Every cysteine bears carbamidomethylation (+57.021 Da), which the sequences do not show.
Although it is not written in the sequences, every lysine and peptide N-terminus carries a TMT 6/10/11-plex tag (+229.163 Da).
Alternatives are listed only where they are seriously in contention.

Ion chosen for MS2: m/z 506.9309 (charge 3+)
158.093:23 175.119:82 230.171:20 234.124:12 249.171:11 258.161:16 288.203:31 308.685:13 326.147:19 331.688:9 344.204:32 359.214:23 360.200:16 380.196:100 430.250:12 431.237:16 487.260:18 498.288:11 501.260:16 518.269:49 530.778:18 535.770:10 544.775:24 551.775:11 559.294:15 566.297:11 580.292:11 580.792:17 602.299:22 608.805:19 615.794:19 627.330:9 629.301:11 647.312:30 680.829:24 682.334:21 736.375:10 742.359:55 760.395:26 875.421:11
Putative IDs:
1. EREDLESAGQR - 99%
Modifications: only the fixed ones | Elemental formula: C58[13C]4H104N19[15N]O24 | Intensity explained: 66% | Bond coverage: 10 of 10 | Protein: Capping protein-inhibiting regulator of actin dynamics (Cracd, Q5PR69) | Residues: 523-533 | Measured neutral mass: 1517.771 Da
Peak annotations: y1-NH3+ at 158.093 | y1+ at 175.119 | tag ion at 230.171 | b2++ at 258.161 | b1+ at 359.214 | y3+ at 360.200 | b4++ at 380.196 | y4+ at 431.237 | b2-NH3+ at 498.288 | b6++ at 501.260 | y5+ at 518.269 | b7-H2O++ at 535.770 | b7++ at 544.775 | b8++ at 580.292 | y10++ at 580.792 | b9++ at 608.805 | b3-NH3+ at 627.330 | y6-H2O+ at 629.301 | y6+ at 647.312 | b4-NH3+ at 742.359 | y7+ at 760.395 | y8+ at 875.421

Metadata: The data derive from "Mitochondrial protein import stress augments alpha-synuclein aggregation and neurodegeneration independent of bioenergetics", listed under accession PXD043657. The sample was sourced from Mus musculus. The sample: material: spinal cord, Triton X-100 insoluble fraction; extract: 0.5% Triton X-100 insoluble fraction. The digesting enzyme was trypsin. Recorded on Orbitrap Fusion Lumos.